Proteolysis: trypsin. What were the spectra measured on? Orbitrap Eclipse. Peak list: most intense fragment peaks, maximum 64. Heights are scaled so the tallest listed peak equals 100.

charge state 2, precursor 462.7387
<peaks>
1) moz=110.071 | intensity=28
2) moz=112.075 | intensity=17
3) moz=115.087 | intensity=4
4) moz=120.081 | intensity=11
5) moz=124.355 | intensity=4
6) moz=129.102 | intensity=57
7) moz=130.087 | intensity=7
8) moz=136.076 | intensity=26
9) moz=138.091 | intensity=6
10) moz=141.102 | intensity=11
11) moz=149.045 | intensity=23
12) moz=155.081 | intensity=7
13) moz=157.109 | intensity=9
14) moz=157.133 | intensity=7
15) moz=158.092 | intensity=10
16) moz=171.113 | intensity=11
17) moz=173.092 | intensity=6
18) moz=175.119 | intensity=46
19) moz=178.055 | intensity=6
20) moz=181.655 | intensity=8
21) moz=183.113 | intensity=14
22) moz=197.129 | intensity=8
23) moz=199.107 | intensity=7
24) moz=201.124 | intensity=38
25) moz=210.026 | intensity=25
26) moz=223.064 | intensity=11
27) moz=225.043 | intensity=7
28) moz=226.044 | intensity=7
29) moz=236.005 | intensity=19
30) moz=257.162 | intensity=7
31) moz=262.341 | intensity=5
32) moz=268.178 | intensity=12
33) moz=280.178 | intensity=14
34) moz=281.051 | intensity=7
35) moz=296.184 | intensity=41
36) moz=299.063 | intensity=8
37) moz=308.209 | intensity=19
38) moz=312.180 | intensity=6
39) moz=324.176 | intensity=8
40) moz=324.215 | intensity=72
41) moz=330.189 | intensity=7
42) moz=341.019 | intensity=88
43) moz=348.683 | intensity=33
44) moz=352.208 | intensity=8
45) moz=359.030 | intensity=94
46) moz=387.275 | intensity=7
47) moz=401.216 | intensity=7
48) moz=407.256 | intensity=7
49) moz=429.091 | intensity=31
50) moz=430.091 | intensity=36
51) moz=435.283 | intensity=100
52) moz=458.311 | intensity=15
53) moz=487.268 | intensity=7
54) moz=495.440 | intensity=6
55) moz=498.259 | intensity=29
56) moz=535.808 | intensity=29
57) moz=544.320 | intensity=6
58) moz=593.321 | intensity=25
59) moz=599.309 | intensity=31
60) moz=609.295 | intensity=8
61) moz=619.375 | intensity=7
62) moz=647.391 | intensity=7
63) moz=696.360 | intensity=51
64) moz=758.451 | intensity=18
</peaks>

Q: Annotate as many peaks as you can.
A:
imm H 110.071
y1-H2O 157.109
y1-NH3 158.092
y1 175.119
a2 201.124
y2 312.180
y5++ 348.683
y3 498.259
y4 599.309
y5 696.360

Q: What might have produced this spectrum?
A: EVPTWHR (very strong)

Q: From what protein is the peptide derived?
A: Antitoxin HigA1 (higA1, P9WJA7), residues 104 to 110.

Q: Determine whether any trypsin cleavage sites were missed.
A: Zero.